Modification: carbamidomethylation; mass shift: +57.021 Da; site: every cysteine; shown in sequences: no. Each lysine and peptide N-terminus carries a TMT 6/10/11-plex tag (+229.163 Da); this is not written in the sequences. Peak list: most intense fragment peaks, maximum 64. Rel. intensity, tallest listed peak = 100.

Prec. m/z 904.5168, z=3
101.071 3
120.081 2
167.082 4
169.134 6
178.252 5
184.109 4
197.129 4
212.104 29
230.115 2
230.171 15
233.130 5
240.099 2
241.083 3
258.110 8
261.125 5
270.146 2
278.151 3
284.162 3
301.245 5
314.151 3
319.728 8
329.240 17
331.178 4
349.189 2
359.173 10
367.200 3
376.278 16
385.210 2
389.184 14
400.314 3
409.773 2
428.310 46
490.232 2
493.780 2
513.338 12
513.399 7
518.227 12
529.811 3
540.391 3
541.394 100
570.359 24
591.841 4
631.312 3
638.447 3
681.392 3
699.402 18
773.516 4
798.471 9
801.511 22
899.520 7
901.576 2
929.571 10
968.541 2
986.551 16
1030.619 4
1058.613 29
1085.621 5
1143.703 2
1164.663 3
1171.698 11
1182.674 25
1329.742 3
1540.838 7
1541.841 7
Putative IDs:
1. VVIPYQEIPNFPVSTVEGHK [very high, 99%]
Calculated mass: 2710.5100 Da
Precursor mass error: +6.8 ppm
Explained intensity: 93%
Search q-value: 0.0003
Organism: Desulfitobacterium hafniense
Order not shown by the fragments: P9-N10
Fragment assignments:
y1	376.28
y2	513.34
y3	570.36
y4	699.40
y5	798.47
y6	899.52
y7	986.55
y7++	493.78
y8	1085.62
y9	1182.67
y9++	591.84
y10	1329.74
y12	1540.84
b1	329.24
b2	428.31
b3	541.39
b4	638.45
b5	801.51
b6	929.57
b7	1058.61
b8	1171.70
y4-H2O	681.39
y7-H2O	968.54
y9-H2O	1164.66
a1	301.25
a2	400.31
a3	513.40
a5	773.52
a6	901.58
a7	1030.62
a8	1143.70
internal PV-CO	169.13
internal PN-CO	184.11
internal PV	197.13
internal PN	212.10
internal QE-CO	230.12
internal PY-CO	233.13
internal QE-H2O	240.10
internal QE	258.11
internal PY	261.13
internal PVS	284.16
internal PNF	359.17
internal PVST	385.21
internal PYQ	389.18
internal PYQE	518.23
internal PYQEI	631.31
imm. Q	101.07
imm. F	120.08
tag ion	230.17
y12 isotope	1541.84

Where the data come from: The biological material was derived from Desulfitobacterium hafniense DCB-2. Conditions of this sample: strain: DCB-2; material: cells; extract: OFF-Gel peptide fraction; fraction: 05. Protease: trypsin. The measurements used Orbitrap Fusion Lumos as the mass spectrometer and HCD for fragmentation.